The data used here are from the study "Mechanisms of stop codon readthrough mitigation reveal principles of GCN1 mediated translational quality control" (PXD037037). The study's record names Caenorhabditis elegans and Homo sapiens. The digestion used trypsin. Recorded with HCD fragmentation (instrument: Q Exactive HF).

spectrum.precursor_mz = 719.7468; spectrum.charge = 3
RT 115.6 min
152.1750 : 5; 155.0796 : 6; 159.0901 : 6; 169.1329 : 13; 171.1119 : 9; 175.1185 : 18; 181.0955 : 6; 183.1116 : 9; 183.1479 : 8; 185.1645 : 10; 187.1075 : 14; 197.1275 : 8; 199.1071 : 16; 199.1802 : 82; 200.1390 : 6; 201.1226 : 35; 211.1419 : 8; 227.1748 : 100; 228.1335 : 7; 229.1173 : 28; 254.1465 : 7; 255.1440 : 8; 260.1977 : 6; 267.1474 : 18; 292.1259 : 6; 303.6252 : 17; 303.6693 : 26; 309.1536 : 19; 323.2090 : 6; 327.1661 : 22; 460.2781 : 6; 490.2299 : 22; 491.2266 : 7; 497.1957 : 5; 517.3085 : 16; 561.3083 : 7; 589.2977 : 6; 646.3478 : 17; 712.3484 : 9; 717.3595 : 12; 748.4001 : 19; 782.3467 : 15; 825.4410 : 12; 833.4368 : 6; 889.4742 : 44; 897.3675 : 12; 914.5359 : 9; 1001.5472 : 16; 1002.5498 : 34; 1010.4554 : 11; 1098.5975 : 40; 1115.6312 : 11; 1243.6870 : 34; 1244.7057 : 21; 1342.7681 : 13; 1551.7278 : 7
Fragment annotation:
- 175.1185: y1
- 517.3085: y5
- 646.3478: y6
- 889.4742: y8
- 1002.5498: y9
- 1115.6312: y10
- 1243.6870: y12
- 1342.7681: y13
- 227.1748: b2
- 914.5359: b8
- 1098.5975: y10-17
- 199.1802: a2
- 169.1329: internal VP-28
- 171.1119: internal IG
- 181.0955: internal PT-18
- 197.1275: internal VP
- 199.1071: internal PT
- 228.1335: internal VGA
- 292.1259: internal QY
- 309.1536: internal PTQ-18
- 327.1661: internal PTQ
- 490.2299: internal PTQY
- 589.2977: internal PTQYV
Interpretation: LLVPTQYVGAIIGK[+58.0055]EGATIR (confidence 40%)
Observed mass: 2156.219 Da